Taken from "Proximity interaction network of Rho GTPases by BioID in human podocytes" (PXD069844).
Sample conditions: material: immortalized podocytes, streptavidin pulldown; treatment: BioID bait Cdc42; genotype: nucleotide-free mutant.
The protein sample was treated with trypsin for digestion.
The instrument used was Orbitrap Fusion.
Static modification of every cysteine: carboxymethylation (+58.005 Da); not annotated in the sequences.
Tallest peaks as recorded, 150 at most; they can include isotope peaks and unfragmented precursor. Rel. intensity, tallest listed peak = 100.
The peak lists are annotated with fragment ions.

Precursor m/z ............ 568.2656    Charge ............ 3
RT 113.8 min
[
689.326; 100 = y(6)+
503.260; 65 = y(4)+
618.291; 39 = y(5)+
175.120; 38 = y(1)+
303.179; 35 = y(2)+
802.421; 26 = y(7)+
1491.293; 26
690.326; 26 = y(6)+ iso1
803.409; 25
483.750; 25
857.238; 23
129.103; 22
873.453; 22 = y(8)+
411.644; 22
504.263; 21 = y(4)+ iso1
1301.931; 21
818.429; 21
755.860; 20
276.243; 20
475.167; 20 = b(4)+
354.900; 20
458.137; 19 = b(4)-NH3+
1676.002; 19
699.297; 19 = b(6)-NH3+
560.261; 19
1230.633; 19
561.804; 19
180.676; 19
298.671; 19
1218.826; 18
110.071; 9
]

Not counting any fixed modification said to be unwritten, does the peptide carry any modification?
No modification to report.

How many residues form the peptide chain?
15 residues in total.

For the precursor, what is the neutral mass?
Mass (neutral) 1701.775 Da, computed as (m/z − 1.00728) × 3.

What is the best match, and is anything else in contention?
QCANLQNAIADAEQR - high

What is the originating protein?
Keratin, type II cytoskeletal 5 (KRT5, P13647), residues 406 to 420.

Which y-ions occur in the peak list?
y1, y2, y4, y5, y6, y7 and y8.

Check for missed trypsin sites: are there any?
No missed sites.

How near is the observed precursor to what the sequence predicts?
The computed m/z is 568.2653; the error is therefore +0.5 ppm.